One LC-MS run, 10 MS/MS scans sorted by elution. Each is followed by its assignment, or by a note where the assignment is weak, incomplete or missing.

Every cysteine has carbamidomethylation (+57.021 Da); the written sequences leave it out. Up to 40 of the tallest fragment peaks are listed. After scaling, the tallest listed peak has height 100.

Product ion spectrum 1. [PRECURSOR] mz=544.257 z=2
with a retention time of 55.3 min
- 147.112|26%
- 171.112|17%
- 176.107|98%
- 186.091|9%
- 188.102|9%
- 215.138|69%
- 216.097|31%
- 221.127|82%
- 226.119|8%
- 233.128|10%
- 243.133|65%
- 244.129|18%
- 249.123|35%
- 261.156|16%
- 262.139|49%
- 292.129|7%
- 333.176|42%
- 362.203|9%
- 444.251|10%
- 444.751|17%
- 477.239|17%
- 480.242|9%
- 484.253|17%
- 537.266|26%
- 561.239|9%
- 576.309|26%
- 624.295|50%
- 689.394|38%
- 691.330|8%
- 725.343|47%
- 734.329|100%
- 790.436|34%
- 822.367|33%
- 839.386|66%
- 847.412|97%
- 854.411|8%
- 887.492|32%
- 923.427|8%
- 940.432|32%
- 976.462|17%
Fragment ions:
147.11 y1 +K
262.14 y2 +N(+0.98)
333.18 y3 +A
480.24 y4 +F
537.27 y5 +G
624.30 y6 +S
725.34 y7 +T
839.39 y8 +N
940.43 y9 +T
249.12 b2 +FT
244.13 y2-H2O
822.37 y8-NH3
221.13 a2
292.13 internal SGF
Sequences that fit:
1. FTNTSGFAN(+0.98)K	probable
Mods: deamidation on N9 | Precursor neutral mass: 1086.499 Da | Order taken from the database: none

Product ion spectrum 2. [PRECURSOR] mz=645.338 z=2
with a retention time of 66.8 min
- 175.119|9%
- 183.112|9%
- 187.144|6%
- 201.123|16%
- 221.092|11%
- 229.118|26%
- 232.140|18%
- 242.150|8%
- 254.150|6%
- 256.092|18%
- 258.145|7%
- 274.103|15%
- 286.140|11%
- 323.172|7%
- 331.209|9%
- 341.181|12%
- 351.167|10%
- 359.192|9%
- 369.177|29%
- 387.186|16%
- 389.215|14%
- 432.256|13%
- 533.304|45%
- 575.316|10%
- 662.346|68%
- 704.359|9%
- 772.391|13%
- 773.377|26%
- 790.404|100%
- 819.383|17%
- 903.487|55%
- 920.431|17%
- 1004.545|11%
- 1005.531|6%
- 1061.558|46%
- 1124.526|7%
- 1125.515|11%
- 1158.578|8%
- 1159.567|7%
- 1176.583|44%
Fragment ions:
175.12 y1 +R
232.14 y2 +G
331.21 y3 +V
432.26 y4 +T
533.30 y5 +T
662.35 y6 +E
790.40 y7 +Q
903.49 y8 +L
1004.55 y9 +T
1061.56 y10 +G
1176.58 y11 +N(+0.98)
229.12 b2 +IN(+0.98)
286.14 b3 +G
387.19 b4 +T
772.39 y7-H2O
773.38 y7-NH3
1158.58 y11-H2O
1159.57 y11-NH3
369.18 b4-H2O
201.12 a2
258.15 a3
359.19 a4
242.15 internal LQ
256.09 internal N(+0.98)GT-H2O
274.10 internal N(+0.98)GT
Sequences that fit:
1. IN(+0.98)GTLQETTVGR	secure
Mods: deamidation on N2 | Precursor neutral mass: 1288.661 Da | Order taken from the database: none

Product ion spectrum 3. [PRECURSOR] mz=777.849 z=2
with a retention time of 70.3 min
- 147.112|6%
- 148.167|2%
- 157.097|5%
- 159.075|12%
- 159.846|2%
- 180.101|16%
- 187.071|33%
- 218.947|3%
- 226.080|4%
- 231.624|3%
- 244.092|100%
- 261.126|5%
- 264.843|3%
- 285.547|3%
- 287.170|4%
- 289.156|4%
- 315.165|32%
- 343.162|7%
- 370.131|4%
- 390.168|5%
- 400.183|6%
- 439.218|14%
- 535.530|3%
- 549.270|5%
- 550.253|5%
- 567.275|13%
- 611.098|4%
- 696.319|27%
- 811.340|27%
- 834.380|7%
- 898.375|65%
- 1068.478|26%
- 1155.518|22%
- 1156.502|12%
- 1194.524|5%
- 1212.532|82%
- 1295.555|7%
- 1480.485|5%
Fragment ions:
147.11 y1 +K
439.22 y3 +YE
567.28 y4 +Q
696.32 y5 +E
811.34 y6 +N(+0.98)
898.38 y7 +S
1068.48 y9 +GI
1155.52 y10 +S
1212.53 y11 +G
187.07 b2 +DA
244.09 b3 +G
343.16 b4 +V
400.18 b5 +G
549.27 y4-H2O
550.25 y4-NH3
1194.52 y11-H2O
226.08 b3-H2O
159.08 a2
315.17 a4
157.10 internal GV
Sequences that fit:
1. DAGVGSGISN(+0.98)EQYEK	secure
Mods: deamidation on N10 | Precursor neutral mass: 1553.683 Da | Order taken from the database: D1-A2, G7-I8, Y13-E14

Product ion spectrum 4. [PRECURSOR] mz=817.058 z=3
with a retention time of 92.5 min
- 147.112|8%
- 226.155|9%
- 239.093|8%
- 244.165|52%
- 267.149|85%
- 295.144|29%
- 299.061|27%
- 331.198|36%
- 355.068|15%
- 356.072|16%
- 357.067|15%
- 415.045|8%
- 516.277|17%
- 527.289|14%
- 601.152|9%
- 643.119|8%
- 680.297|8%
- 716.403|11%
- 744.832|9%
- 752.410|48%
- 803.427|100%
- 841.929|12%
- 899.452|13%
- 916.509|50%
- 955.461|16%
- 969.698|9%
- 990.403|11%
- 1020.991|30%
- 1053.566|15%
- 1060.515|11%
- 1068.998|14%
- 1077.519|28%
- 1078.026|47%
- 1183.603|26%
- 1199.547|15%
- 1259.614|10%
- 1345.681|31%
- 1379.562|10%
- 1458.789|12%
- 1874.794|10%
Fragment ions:
147.11 y1 +K
244.17 y2 +P
331.20 y3 +S
516.28 y5 +GQ
716.40 y7 +SI
803.43 y8 +S
916.51 y9 +L
1053.57 y10 +H
527.29 y10++
1345.68 y12 +YE
841.93 y15++ +SHL
899.45 y16++ +D
1077.52 y19++ +NNQ
295.14 b2 +FF
990.40 b8
226.16 y2-H2O
1069.00 y19-NH3++
267.15 a2
1078.03 y19++ isotope
Sequences that fit:
1. FFNNQDSHLYEHLSSIGQSPK at M+1	secure
Mods: none | Precursor neutral mass: 2448.152 Da (M+1 peak) | Order taken from the database: N3-Q5, S7-H8, Y10-E11, S15-I16, G17-Q18

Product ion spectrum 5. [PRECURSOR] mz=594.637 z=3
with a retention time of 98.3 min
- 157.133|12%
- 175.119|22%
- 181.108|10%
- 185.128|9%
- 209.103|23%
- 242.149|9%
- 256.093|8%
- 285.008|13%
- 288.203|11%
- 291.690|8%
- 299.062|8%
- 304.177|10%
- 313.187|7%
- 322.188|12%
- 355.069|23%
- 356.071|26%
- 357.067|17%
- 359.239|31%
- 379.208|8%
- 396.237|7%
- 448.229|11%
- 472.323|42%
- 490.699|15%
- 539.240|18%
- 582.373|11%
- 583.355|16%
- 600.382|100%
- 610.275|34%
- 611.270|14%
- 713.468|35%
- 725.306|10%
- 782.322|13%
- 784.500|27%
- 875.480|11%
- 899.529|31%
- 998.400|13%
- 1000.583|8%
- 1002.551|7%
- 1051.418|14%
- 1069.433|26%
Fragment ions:
175.12 y1 +R
288.20 y2 +L
359.24 y3 +A
472.32 y4 +I
600.38 y5 +Q
713.47 y6 +I
784.50 y7 +A
899.53 y8 +D
1000.58 y9 +T
209.10 b2 +HA
322.19 b3 +I
379.21 b4 +G
539.24 b5 +C
610.28 b6 +A
725.31 b7 +N(+0.98)
782.32 b8 +G
998.40 b10 +TD
1069.43 b11 +A
583.36 y5-NH3
304.18 b3-H2O
490.70 b10-H2O++
1051.42 b11-H2O
181.11 a2
157.13 internal AI-CO
185.13 internal AI
242.15 internal IQ
313.19 internal AIQ
Sequences that fit:
1. HAIGCAN(+0.98)GTDAIQIALR	secure
Mods: deamidation on N7 | Precursor neutral mass: 1780.889 Da | Order taken from the database: H1-A2

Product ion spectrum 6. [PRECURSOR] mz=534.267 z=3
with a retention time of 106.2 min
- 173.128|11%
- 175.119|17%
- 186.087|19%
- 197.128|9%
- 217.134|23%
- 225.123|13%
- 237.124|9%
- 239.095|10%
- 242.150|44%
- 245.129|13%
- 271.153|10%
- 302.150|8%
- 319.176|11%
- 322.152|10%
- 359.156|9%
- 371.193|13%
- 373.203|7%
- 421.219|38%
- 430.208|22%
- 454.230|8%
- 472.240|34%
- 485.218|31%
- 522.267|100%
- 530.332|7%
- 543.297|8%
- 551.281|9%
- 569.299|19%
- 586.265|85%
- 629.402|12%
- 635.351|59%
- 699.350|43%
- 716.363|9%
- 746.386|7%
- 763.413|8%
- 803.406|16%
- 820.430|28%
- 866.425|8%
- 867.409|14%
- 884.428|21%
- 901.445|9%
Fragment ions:
175.12 y1 +R
322.15 y2 +M(+15.99)
485.22 y3 +Y
586.27 y4 +T
699.35 y5 +L
884.43 y7 +GQ
242.15 b2 +LQ
371.19 b3 +E
472.24 b4 +T
569.30 b5 +P
716.36 b6 +F
901.45 b8 +GQ
421.22 y3-CH4SO
522.27 y4-CH4SO
635.35 y5-CH4SO
763.41 y6-CH4SO
820.43 y7-CH4SO
866.43 y7-H2O
867.41 y7-NH3
225.12 b2-NH3
454.23 b4-H2O
551.28 b5-H2O
186.09 internal GQ
217.13 internal PF-CO
245.13 internal PF
302.15 internal PFG
359.16 internal QET
430.21 internal PFGQ
543.30 internal PFGQL
Sequences that fit:
1. LQETPFGQLTYM(+15.99)R at M+1	secure
Mods: oxidation on M12 | Precursor neutral mass: 1599.779 Da (M+1 peak) | Order taken from the database: L1-Q2, G7-Q8

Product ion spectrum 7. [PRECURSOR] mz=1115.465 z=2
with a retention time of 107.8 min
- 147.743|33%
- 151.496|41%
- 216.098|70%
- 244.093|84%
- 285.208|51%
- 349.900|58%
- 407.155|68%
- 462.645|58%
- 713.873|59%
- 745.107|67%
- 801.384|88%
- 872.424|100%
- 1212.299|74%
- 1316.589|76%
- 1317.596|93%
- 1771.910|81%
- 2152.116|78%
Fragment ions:
801.38 y7
872.42 y8 +A
1316.59 y13
244.09 b2 +NE
407.16 b3 +Y
216.10 a2
1317.60 y13 isotope
Sequences that fit:
1. NEYDMLM(+15.99)SNDGAATATYSMK at M+1	uncertain
2. NEYDM(+15.99)LMSNDGAATATYSMK at M+1	outside chance
Positional isomers that this scan does not fully resolve.
Precursor neutral mass: 2228.915 Da (M+1 peak)

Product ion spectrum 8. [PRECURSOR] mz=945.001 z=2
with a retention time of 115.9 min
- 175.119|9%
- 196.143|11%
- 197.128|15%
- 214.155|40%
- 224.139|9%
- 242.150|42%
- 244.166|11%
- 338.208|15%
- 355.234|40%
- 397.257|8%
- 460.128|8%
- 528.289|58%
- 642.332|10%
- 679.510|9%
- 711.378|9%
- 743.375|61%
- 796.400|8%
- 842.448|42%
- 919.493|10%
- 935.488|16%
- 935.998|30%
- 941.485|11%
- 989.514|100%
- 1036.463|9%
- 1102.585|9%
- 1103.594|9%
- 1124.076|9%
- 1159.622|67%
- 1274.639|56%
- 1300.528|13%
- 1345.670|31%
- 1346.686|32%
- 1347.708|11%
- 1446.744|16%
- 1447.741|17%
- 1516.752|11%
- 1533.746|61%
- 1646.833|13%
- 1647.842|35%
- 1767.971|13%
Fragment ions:
175.12 y1 +R
528.29 y4 +PQQ
642.33 y5 +N
743.38 y6 +T
842.45 y7 +V
989.51 y8 +F
1102.59 y9 +I
1159.62 y10 +G
1274.64 y11 +D
1345.67 y12 +A
1446.74 y13 +T
1533.75 y14 +S
1646.83 y15 +L
242.15 b2 +QL
355.23 b3 +L
1516.75 y14-NH3
224.14 b2-H2O
338.21 b3-NH3
711.38 b7-H2O
214.16 a2
935.49 p-H2O++
936.00 p-NH3++
1103.59 y9 isotope
1447.74 y13 isotope
1647.84 y15 isotope
Sequences that fit:
1. QLLSTADGIFVTNPQQR at M+1	secure
Mods: none | Precursor neutral mass: 1887.987 Da (M+1 peak) | Order taken from the database: Q1-L2, P14-Q16

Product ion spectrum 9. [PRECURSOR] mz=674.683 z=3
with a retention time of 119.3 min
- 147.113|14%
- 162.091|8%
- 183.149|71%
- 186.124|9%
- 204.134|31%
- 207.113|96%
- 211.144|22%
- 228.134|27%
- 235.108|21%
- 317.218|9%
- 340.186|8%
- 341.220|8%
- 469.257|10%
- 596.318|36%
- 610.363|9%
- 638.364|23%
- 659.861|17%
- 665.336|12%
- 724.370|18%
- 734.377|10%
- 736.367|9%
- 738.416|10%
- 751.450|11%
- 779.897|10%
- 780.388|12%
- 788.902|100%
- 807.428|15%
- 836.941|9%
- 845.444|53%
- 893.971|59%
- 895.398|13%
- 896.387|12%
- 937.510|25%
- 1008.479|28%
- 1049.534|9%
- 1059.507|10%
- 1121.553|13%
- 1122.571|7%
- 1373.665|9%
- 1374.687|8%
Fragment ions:
147.11 y1 +K
204.13 y2 +G
317.22 y3 +L
1049.53 y10
659.86 y12++ +LR
788.90 y14++ +EE
845.44 y15++ +I
893.97 y16++ +P
596.32 y16+++
235.11 b2 +SF
186.12 y2-H2O
779.90 y14-H2O++
780.39 y14-NH3++
207.11 a2
183.15 internal PI-CO
211.14 internal PI
340.19 internal PIE
738.42 internal PIEELR
Sequences that fit:
1. SFPIEELRPFASENSLGK at M+1	secure
Mods: none | Precursor neutral mass: 2021.027 Da (M+1 peak) | Order taken from the database: S1-F2, L7-R8, P9-S15

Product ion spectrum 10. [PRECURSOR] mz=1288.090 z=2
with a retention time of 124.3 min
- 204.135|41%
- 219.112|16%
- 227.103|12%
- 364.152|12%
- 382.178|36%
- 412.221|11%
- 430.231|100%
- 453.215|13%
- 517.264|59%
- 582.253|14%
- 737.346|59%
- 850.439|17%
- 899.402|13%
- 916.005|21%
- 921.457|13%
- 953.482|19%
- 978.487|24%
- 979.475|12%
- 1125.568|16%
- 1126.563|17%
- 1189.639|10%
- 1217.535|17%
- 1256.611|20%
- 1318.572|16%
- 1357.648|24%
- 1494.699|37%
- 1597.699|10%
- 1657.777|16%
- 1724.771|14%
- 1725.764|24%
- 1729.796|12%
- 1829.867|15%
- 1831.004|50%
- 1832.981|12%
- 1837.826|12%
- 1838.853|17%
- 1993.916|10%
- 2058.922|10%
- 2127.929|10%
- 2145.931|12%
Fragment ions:
204.14 y2 +GK
430.23 y4 +PE
517.26 y5 +S
737.35 y7 +GY
850.44 y8 +I
921.46 y9 +A
978.49 y10 +G
1125.57 y11 +F
1256.61 y12 +M
1357.65 y13 +T
1494.70 y14 +H
1657.78 y15 +Y
1829.87 y17 +TA
219.11 b2 +AF
382.18 b3 +Y
453.22 b4 +A
582.25 b5 +E
1217.54 b10
1318.57 b11 +T
1724.77 b15
1837.83 b16 +I
412.22 y4-H2O
899.40 b8-H2O
227.10 internal PE
364.15 internal YAE
1126.56 y11 isotope
1725.76 b15 isotope
Sequences that fit:
1. AFYAEYTAYHTMFGAIGYSPEGK at M+1	secure
Mods: none | Precursor neutral mass: 2574.165 Da (M+1 peak) | Order taken from the database: A1-F2, T7-A8, G17-Y18, P20-E21, G22-K23

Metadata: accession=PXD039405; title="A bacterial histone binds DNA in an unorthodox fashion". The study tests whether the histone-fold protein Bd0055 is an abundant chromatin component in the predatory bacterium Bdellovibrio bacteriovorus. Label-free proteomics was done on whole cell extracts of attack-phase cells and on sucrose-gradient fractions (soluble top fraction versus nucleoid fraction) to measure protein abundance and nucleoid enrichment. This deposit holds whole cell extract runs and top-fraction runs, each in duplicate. Recorded for this sample: organism: Bdellovibrio bacteriovorus; material: cells; extract: whole cell extract; method: Q Exactive, HCD, 120 min gradient. The proteins were cleaved with trypsin. Tandem mass spectra were obtained by HCD.